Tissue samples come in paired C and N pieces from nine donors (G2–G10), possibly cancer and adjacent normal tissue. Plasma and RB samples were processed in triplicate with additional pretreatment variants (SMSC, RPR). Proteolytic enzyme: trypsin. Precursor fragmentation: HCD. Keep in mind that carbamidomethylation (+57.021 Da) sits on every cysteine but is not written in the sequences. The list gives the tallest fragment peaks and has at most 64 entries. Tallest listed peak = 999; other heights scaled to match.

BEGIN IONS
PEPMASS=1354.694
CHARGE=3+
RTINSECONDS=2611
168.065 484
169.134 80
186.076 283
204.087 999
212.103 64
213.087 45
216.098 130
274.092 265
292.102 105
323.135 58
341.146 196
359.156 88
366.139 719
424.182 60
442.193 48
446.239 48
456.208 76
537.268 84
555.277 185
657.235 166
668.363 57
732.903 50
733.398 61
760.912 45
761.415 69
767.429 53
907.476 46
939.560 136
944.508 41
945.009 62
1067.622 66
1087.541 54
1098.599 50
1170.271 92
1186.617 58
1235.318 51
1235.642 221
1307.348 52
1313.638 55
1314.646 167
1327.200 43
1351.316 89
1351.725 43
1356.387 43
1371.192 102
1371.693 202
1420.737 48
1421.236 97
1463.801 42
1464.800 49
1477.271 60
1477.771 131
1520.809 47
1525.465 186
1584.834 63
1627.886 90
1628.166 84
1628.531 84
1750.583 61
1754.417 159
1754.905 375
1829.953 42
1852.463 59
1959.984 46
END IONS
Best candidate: (ac)-TSQPVPNETIIVLPSNVINFSQAEKPEPTNQGQDSLK - 0.90
Explained intensity: 29%
Bonds covered: 10 of 36
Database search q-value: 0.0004
Precursor neutral mass: 4061.060 Da
Peak annotations:
- b2-H2O, 213.087
- b3-H2O, 341.146
- b3, 359.156
- b4, 456.208
- b5-H2O, 537.268
- b5, 555.277
- y10, 1087.541
- y34³⁺, 1235.318
- y12, 1313.638
- y24²⁺, 1314.646
- y25²⁺, 1371.192
- y25²⁺ isotope, 1371.693
- y26²⁺, 1420.737
- y26²⁺ isotope, 1421.236
- y27²⁺, 1477.271
- y27²⁺ isotope, 1477.771
- y32²⁺, 1754.417
- y32²⁺ isotope, 1754.905
- y34²⁺, 1852.463
- y36²⁺, 1959.984